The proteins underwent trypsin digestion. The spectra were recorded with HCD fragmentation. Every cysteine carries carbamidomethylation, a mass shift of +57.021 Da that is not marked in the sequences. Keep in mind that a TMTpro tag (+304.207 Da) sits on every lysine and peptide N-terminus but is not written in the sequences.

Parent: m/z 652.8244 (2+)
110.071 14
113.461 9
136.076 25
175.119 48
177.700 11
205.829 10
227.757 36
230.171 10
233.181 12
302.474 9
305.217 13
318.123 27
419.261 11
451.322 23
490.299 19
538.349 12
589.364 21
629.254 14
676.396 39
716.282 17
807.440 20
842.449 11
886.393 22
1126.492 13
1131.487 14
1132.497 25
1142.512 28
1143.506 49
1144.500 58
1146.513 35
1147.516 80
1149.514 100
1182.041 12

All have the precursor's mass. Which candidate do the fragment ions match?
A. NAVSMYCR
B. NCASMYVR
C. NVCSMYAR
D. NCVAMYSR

Answer: A

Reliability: confident, 99%
Labelled peaks:
- 175.119: y1
- 629.254: y4
- 716.282: y5
- 886.393: y7
- 419.261: b1
- 490.299: b2
- 589.364: b3
- 676.396: b4
- 807.440: b5
- 318.123: y2-NH3
- 136.076: imm. Y
- 305.217: intact tag